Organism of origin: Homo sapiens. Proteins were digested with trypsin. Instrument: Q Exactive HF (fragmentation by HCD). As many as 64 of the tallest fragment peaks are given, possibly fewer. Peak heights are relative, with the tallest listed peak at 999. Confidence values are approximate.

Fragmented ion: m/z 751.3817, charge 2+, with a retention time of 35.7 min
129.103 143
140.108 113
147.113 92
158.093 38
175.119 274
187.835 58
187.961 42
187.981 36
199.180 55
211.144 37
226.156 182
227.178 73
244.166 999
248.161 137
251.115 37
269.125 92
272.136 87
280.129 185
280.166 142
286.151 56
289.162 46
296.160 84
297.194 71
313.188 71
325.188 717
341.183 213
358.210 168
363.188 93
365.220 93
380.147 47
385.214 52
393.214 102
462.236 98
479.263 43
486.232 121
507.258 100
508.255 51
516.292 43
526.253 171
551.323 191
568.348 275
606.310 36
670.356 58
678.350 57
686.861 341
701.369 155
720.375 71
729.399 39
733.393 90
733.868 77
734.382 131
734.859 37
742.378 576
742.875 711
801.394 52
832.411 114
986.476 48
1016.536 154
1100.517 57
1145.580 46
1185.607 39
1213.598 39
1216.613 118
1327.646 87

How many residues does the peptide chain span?
The peptide has 12 residues.

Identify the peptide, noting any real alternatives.
ERAEK(prop)MGQNLNR (highly likely, 90%)

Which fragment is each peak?
175.119 -> y1 | 289.162 -> y2 | 516.292 -> y4 | 701.369 -> y6 | 832.411 -> y7 | 1016.536 -> y8 | 1145.580 -> y9 | 1216.613 -> y10 | 686.861 -> y11(2+) | 286.151 -> b2 | 486.232 -> b4 | 670.356 -> b5 | 801.394 -> b6 | 986.476 -> b8 | 1100.517 -> b9 | 1213.598 -> b10 | 1327.646 -> b11 | 158.093 -> y1-17 | 272.136 -> y2-17 | 678.350 -> y11-17(2+) | 269.125 -> b2-17 | 1185.607 -> a10 | 742.378 -> precursor-18(2+) | 742.875 -> precursor-17(2+)

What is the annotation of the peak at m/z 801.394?
The annotation at m/z 801.394 is b6, which stands for the first 6 residues (ERAEKM), charge 1+.